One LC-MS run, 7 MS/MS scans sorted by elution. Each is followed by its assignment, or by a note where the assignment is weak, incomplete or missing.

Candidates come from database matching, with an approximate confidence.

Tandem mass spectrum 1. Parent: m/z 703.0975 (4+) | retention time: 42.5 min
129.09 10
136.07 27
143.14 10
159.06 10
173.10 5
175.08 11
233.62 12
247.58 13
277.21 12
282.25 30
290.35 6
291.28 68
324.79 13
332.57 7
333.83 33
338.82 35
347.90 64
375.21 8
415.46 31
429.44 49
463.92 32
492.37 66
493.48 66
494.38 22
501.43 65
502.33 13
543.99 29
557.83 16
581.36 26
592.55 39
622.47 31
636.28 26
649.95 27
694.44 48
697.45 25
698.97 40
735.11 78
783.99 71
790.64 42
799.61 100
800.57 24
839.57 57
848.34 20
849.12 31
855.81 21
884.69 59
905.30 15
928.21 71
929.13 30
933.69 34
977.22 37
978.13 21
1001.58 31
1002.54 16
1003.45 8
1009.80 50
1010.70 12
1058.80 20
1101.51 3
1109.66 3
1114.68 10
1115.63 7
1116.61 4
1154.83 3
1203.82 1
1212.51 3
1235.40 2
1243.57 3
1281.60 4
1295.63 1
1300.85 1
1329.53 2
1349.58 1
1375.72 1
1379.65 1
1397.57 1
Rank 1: RISHSLYSGIEGLDES[+79.9663]PTRNAALSR
Confidence: 95%
Alternatives: none found
Precursor mass error: +1.9 ppm
Species: Mus musculus
Fragment assignments: 799.61 [y15-H3PO4(2+)], 735.11 [y14-H3PO4(2+)], 928.21 [y18-H3PO4(2+)], 783.99 [y14(2+)], 291.28 [b5(2+)], 493.48 [y9(2+)], 501.43 [b9(2+)], 347.90 [b6(2+)], 884.69 [y17-H3PO4(2+)], 1009.80 [y19-H3PO4(2+)], 429.44 [b7(2+)], 694.44 [b6], 592.55 [y11-H3PO4(2+)], 977.22 [y18(2+)], 933.69 [y17(2+)], 1001.58 [b9], 622.47 [b11(2+)], 649.95 [y12-H3PO4(2+)], 136.07 [Y immonium], 581.36 [b5], 855.81 [y16-H3PO4(2+)], 1058.80 [y19(2+)], 848.34 [y15(2+)], 557.83 [b10(2+)], 1002.54 [b9 isotope], 905.30 [y16(2+)], 247.58 [b4(2+)], 175.08 [y1], 1114.68 [b10], 129.09 [a1], 375.21 [y3], 1115.63 [b10 isotope], 1281.60 [y11], 1109.66 [y21-H3PO4(2+)], 1243.57 [b11], 1300.85 [b12]

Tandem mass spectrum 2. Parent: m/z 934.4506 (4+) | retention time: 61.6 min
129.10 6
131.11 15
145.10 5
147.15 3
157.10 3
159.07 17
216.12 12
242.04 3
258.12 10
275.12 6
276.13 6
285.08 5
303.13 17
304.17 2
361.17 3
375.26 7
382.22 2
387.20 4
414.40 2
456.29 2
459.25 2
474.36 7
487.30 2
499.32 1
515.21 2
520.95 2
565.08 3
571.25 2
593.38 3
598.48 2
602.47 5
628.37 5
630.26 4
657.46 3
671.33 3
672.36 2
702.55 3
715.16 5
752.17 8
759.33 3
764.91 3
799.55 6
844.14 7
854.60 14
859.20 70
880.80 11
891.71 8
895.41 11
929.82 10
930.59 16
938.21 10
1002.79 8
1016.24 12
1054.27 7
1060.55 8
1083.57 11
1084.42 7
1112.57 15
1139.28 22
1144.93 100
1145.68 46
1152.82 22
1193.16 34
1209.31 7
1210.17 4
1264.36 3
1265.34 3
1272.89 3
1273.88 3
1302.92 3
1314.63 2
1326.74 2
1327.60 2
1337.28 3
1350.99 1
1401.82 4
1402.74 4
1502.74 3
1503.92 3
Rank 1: SAGSPSSDQDEKQLGQDESTAITSEQNDILKVVEK as its M+1 isotope
Confidence: 40%
Alternatives: SAGSPSSDQ[+0.9840]DEKQLGQDESTAITSEQNDILKVVEK, probability 15%; SAGSPSSDQDEKQ[+0.9840]LGQDESTAITSEQNDILKVVEK, probability 15%; SAGSPSSDQDEKQLGQ[+0.9840]DESTAITSEQNDILKVVEK, probability 10%; something unlisted, probability 20%
Fragment assignments (first sequence): 1144.93 [y31(3+)], 1152.82 [y21(2+)], 159.07 [b2], 303.13 [b4], 930.59 [b18(2+)], 131.11 [a2], 1112.57 [y30(3+)], 1016.24 [y27(3+) or b20-NH3(2+)], 216.12 [b3], 1083.57 [y29(3+)], 258.12 [y2-H2O], 938.21 [y17(2+)], 752.17 [y13(2+)], 1002.79 [y18(2+)], 844.14 [y15(2+)], 375.26 [y3], 1209.31 [y22(2+)], 474.36 [y4], 129.10 [y1-H2O], 285.08 [b4-H2O], 602.47 [y5], 1502.74 [y13], 147.15 [y1], 1337.28 [y24(2+)], 1503.92 [y13 isotope], 593.38 [y10(2+)], 671.33 [b8-H2O], 1314.63 [y11], 487.30 [b6]

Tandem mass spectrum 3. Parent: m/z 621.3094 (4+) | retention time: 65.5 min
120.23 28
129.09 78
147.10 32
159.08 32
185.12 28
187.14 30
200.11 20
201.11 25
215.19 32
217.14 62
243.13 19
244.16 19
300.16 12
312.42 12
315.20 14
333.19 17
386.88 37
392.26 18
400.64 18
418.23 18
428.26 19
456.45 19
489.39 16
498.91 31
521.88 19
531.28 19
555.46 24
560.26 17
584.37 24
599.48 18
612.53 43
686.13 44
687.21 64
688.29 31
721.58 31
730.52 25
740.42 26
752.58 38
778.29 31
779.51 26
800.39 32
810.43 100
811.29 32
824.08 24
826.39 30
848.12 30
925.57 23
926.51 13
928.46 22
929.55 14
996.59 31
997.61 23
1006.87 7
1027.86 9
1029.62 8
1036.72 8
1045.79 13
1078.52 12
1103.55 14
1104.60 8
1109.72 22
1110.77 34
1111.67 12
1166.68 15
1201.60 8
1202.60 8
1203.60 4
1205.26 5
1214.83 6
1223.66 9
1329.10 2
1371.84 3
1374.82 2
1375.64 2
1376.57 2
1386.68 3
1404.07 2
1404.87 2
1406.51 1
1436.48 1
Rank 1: no confident match

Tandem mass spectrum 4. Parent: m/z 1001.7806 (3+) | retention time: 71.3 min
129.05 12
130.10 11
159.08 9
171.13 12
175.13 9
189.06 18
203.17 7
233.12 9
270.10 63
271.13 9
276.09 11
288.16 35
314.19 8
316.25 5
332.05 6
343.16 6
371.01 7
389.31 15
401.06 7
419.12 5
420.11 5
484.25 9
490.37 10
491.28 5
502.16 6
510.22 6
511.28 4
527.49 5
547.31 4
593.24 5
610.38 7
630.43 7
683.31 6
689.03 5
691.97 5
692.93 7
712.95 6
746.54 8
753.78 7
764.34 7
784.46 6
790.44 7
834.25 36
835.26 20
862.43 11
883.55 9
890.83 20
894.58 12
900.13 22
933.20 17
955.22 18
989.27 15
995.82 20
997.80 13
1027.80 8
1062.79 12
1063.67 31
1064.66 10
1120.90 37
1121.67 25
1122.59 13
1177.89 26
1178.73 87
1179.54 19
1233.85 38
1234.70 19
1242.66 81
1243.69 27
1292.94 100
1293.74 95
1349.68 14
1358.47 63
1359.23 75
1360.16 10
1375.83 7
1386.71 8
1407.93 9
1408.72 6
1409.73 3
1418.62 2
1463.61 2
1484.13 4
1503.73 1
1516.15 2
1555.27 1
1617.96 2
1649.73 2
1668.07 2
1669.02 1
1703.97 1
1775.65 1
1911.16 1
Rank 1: TSVMTQDDSEELPREYMEAN[+0.9840]WTLEK
Confidence: 70%
Alternatives: TSVMTQ[+0.9840]DDSEELPREYMEANWTLEK, probability 5%; something unlisted, probability 25%
Fragment assignments (first sequence): 1292.94 [y21(2+)], 1178.73 [y19(2+)], 1242.66 [y20(2+)], 270.10 [b3-H2O], 1358.47 [y22(2+)], 1120.90 [y18(2+)], 834.25 [y13(2+)], 288.16 [b3], 1063.67 [y17(2+)], 995.82 [prec-H2O(3+)], 890.83 [y14(2+)], 955.22 [y15(2+)], 189.06 [b2], 389.31 [y3], 1349.68 [y22-H2O(2+)], 997.80 [b17-H2O(2+)], 129.05 [y1-H2O], 171.13 [b2-H2O], 276.09 [y2], 862.43 [y7], 490.37 [y4], 1407.93 [y23(2+)], 159.08 [W immonium], 401.06 [b4-H2O], 630.43 [b6-H2O], 502.16 [b5-H2O], 419.12 [b4], 1649.73 [y13-H2O]

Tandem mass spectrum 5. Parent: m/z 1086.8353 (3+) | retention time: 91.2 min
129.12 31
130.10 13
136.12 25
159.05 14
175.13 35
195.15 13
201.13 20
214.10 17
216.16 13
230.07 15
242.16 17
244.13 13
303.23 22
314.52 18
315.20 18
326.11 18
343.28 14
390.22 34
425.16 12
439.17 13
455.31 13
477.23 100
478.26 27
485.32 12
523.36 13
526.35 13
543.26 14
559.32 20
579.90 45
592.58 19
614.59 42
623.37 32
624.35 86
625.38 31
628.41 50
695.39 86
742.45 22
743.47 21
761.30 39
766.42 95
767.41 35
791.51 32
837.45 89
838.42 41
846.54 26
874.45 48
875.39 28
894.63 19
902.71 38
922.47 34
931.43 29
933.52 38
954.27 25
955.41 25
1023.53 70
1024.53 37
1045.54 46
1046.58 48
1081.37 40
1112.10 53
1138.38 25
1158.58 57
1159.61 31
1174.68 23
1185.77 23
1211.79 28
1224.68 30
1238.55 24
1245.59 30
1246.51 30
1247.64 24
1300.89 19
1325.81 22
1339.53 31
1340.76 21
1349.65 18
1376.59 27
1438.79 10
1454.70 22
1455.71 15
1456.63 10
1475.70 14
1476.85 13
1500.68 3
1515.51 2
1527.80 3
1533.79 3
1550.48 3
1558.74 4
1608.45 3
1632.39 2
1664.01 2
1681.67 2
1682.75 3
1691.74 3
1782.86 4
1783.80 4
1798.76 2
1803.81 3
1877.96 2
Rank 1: HTQSSGYLGNLSMVTNLDDSNWAAAFSSQR as its M+1 isotope
Confidence: 80%
Alternatives: something unlisted, probability 20%
Fragment assignments: 477.23 [y4], 766.42 [y7], 837.45 [y8], 624.35 [y5], 695.39 [y6], 1023.53 [y9], 1158.58 [b11], 874.45 [b8], 1045.54 [b10], 579.90 [b11(2+)], 838.42 [y8 isotope], 761.30 [b7], 902.71 [b17(2+)], 1024.53 [y9 isotope], 767.41 [y7 isotope], 175.13 [y1], 390.22 [y3], 623.37 [b12(2+)], 1339.53 [y12], 1159.61 [b11 isotope], 625.38 [y5 isotope], 1246.51 [b23(2+)], 1224.68 [y11], 1245.59 [b12], 931.43 [b9], 875.39 [b8 isotope], 1376.59 [b13], 478.26 [y4 isotope], 136.12 [Y immonium], 1454.70 [y13], 303.23 [y2], 1455.71 [y13 isotope], 1475.70 [b14], 159.05 [W immonium], 523.36 [b10(2+)], 1476.85 [b14 isotope], 1782.86 [y16], 1783.80 [y16 isotope], 1558.74 [b15-H2O], 1803.81 [b17], 1681.67 [y15]

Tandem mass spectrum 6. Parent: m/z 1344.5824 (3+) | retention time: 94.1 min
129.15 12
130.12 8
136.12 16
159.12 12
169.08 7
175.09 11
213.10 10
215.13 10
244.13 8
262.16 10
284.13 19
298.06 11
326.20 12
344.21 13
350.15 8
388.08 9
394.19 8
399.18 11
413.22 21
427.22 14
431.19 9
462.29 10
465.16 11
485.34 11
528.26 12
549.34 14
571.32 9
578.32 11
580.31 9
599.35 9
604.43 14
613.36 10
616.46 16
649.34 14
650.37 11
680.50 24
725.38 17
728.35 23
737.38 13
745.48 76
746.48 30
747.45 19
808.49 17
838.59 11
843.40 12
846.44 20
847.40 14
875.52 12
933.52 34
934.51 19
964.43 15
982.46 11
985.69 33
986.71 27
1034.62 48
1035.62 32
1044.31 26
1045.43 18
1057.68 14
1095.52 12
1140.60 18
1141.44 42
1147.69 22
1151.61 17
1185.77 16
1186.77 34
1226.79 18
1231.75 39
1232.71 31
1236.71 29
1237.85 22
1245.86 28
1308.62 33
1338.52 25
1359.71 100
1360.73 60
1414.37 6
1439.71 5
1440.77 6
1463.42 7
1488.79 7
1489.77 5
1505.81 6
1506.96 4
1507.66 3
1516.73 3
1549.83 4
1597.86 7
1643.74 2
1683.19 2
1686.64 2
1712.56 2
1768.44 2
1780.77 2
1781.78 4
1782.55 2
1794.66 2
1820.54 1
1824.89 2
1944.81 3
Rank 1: ELYESN[+0.9840]GGDRDEDVFCDPADEWEPDITSTPVSSLSR
Confidence: 55%
Alternatives: ELYESNGGDRDEDVFCDPADEWEPDITSTPVSSLSR as its M+1 isotope, probability 10%; ELYESNGGDR[+0.9840]DEDVFCDPADEWEPDITSTPVSSLSR, probability 10%; something unlisted, probability 25%
Fragment assignments (first sequence): 1359.71 [y13], 745.48 [y7], 1360.73 [y13 isotope], 1034.62 [y10], 933.52 [y9], 1035.62 [y10 isotope], 746.48 [y7 isotope], 1044.31 [y19(2+)], 680.50 [y13(2+)], 728.35 [y7-NH3], 1147.69 [y11], 846.44 [y8], 934.51 [y9 isotope], 1226.79 [y22(2+)], 136.12 [Y immonium], 1057.68 [b19(2+)], 847.40 [y8 isotope], 549.34 [y5], 737.38 [b6], 159.12 [W immonium], 175.09 [y1], 262.16 [y2], 462.29 [y4], 215.13 [a2], 244.13 [y2-H2O], 1488.79 [y14], 1489.77 [y14 isotope]

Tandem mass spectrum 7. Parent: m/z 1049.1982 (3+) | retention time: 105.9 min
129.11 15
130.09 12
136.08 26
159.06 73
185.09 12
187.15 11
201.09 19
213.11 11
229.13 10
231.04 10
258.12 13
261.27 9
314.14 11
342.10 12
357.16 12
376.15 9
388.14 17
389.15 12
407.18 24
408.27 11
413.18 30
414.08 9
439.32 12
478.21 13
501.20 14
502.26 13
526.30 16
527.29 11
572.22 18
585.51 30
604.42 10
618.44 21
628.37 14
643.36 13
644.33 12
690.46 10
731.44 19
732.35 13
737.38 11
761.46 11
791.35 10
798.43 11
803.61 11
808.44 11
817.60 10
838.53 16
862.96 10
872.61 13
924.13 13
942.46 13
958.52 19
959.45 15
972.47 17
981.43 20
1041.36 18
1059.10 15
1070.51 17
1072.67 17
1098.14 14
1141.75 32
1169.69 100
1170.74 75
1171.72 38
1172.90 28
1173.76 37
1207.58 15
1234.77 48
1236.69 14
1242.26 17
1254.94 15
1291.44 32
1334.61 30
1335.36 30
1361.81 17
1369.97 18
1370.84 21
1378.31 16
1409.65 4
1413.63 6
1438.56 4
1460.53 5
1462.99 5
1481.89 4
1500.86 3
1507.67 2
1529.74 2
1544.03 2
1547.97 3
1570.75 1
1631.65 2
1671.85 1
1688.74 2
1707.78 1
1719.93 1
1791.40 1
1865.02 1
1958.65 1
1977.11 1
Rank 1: GYWASLDASTQ[+0.9840]TTHELTIPNNLIGCIIGR
Confidence: 45%
Alternatives: something unlisted, probability 55%
Fragment assignments: 1169.69 [y11], 1170.74 [y11 isotope], 159.06 [W immonium], 1234.77 [y23(2+)], 1291.44 [y24(2+)], 1141.75 [y21(2+)], 585.51 [y11(2+)], 1334.61 [y25(2+)], 136.08 [Y immonium], 407.18 [b3], 618.44 [y6], 731.44 [y7], 958.52 [y9], 1072.67 [y10], 1098.14 [y20(2+)], 478.21 [b4]

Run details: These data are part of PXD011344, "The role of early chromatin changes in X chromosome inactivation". organism=Mus musculus. The proteins were cleaved with trypsin. MS/MS on Orbitrap Fusion, fragmentation by HCD. Expect fragment mass errors of up to 0.5 m/z.